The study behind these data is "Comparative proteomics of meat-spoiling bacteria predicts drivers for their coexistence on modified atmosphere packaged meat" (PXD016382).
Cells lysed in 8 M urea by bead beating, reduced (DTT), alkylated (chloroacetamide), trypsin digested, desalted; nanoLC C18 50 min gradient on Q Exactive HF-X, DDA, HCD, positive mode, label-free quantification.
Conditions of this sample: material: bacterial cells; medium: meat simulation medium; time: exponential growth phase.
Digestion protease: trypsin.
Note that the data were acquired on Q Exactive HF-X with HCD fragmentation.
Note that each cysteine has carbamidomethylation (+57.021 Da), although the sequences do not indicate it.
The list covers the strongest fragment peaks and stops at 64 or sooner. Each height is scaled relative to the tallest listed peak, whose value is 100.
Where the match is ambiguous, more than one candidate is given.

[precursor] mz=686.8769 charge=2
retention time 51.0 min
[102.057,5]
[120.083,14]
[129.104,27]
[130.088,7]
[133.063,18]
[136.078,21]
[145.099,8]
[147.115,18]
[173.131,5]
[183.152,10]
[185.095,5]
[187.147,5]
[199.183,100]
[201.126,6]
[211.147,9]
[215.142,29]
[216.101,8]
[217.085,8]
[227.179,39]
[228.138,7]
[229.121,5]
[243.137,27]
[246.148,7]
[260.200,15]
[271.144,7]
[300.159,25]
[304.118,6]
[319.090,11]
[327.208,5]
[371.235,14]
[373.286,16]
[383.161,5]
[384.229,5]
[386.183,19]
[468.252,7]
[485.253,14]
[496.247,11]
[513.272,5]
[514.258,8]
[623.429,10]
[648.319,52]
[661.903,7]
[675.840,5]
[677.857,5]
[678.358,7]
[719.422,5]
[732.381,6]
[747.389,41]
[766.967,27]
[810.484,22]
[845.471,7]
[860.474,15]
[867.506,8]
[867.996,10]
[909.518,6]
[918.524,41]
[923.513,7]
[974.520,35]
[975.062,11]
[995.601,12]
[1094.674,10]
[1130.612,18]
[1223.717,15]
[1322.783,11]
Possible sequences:
#1 LEGVNLVYVGD(-h2o)GR, 0.85
Molecular formula: C61H97N17O19
Calculated monoisotopic mass: 1371.7147 Da
Precursor error: +17.9 ppm
Matched intensity: 36%
Bonds covered: 8 of 12
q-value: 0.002
Taxon: Carnobacterium divergens
Fragment matches:
- 648.319: y6
- 747.389: y7
- 974.520: y9
- 215.142: a2
- 243.137: b2
- 300.159: b3
- 136.078: imm Y
- 386.183: y4
- 1130.612: y11
- 860.474: y8
- 485.253: y5
- 496.247: b5-17
- 271.144: int. GVN
- 678.358: parent-17^2
- 327.208: int. VNL
- 102.057: imm E
- 513.272: b5
- 384.229: int. GVNL